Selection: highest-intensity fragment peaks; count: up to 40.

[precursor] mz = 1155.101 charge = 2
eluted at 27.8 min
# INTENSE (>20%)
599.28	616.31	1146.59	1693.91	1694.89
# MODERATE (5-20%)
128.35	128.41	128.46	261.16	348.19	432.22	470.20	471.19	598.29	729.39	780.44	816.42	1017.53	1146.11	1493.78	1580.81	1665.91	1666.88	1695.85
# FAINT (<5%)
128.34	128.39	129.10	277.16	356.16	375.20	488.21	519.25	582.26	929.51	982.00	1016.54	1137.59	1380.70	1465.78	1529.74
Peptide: IYAIYRPNGGSTSLSLPSGNNK (prob. 99%)
Modifications: none | Molecular formula: C101H161N29O33 | Matched intensity: 74% | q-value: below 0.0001
Peaks accounted for:
129.10	y1-H2O
261.16	y2
277.16	b2
348.19	b3
356.16	int(PSGN)
375.20	y3
432.22	y4
470.20	int(PSGNN)
519.25	y5
598.29	y6-H2O
599.28	y6-NH3
616.31	y6
729.39	y7
780.44	b6
816.42	y8
929.51	y9
1016.54	y10
1146.11	precursor-H2O++
1146.59	precursor-NH3++
1380.70	b13
1465.78	a14
1493.78	b14
1529.74	y16
1580.81	b15
1665.91	a16
1693.91	b16

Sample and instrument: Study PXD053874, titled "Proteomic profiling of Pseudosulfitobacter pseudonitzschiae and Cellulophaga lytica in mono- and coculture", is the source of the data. The study's record names Cellulophaga lytica and Pseudosulfitobacter pseudonitzschiae. Experimental condition: material: cells from agar colonies; medium: RMAR agar (1.2% agar). Cleavage enzyme: trypsin. The instrument in this experiment was Orbitrap Exploris 480; ions were fragmented by HCD.